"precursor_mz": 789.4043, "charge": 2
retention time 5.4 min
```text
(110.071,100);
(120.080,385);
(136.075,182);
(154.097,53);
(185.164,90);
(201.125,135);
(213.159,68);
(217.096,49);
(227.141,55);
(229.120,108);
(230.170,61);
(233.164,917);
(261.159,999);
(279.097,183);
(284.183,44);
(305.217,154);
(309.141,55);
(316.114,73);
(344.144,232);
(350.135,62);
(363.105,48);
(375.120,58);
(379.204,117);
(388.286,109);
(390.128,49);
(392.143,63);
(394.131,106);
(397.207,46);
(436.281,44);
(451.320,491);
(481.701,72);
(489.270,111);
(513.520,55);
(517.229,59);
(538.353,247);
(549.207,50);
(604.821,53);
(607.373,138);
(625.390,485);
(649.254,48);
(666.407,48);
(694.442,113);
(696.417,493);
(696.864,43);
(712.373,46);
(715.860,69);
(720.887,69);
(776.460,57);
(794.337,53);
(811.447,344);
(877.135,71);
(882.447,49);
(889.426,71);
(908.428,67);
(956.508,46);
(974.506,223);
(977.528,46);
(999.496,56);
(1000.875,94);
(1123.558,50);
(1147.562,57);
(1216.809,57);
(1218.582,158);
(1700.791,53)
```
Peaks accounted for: Imm-F (120.080), Imm-Y (136.075), int LV-CO (185.164), int VE-CO (201.125), int LV (213.159), int VE (229.120), a2+ (233.164), b2+ (261.159), int DY (279.097), int VED (344.144), int YDA (350.135), y1+ (451.320), b4+ (489.270), y2+ (538.353), y3-H2O+ (607.373), y3+ (625.390), y4+ (696.417), y10++ (715.860), y5+ (811.447), y6-H2O+ (956.508), y6+ (974.506), y8+ (1218.582)
Assignment: FLVEDYDASSK[TMTpro] (99%)
Modified residues: a TMTpro tag on K11
Calculated monoisotopic mass: 1576.7945 Da
Precursor mass error: -0.3 ppm
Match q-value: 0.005
Protein match: 1-phosphatidylinositol 4,5-bisphosphate phosphodiesterase delta-1 (PLCD1, P51178)
Protein positions: 702-712
Order taken from the database: none

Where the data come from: Organism(s): Homo sapiens. Recorded for this sample: run type: fraction series; material: spinal cord tissue; extract: high-pH reversed-phase peptide fraction; fraction: 54. The proteins had been digested by trypsin. Acquisition: HCD on Orbitrap Astral.